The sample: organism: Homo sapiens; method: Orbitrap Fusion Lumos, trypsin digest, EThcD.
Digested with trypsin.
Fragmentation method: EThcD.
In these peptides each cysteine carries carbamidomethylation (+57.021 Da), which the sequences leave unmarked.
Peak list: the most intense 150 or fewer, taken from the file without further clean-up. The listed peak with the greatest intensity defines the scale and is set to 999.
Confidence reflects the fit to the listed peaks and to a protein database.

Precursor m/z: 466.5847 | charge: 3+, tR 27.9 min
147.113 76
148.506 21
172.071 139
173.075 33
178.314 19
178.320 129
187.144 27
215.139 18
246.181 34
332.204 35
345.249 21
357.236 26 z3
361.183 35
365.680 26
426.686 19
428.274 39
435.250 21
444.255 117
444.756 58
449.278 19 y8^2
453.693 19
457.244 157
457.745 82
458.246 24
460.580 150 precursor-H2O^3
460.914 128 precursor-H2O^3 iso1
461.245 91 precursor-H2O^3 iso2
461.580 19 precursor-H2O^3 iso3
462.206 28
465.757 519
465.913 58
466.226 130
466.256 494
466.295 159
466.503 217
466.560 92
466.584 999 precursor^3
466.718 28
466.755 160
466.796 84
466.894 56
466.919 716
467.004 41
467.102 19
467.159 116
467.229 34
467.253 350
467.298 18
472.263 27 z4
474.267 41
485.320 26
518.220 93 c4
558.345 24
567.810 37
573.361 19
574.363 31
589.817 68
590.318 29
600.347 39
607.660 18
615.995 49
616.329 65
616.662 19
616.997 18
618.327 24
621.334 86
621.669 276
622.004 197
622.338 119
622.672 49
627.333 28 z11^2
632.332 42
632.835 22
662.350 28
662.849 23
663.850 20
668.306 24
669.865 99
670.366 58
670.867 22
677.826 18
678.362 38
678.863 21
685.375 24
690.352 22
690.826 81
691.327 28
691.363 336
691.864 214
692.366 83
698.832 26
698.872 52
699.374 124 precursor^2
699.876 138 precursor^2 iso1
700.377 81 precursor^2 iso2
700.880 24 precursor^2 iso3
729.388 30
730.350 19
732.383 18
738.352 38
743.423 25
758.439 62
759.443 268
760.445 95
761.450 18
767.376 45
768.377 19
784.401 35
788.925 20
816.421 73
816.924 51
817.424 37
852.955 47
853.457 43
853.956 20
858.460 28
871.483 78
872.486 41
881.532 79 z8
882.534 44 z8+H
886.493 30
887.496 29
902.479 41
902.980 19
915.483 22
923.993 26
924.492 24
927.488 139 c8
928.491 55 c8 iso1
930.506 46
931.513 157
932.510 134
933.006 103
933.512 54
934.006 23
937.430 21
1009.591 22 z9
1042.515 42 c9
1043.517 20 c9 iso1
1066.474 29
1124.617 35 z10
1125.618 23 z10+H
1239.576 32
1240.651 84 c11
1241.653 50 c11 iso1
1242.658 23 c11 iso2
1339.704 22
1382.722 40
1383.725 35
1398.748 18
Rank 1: QEDQLPAKDVVR (prob. 99%)
Chemical formula: C59H100N18O21
Monoisotopic mass: 1396.7310 Da
Precursor error: +0.9 ppm
Bonds covered: 7 of 11
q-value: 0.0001
Order not fixed by the main ion series: L5-K8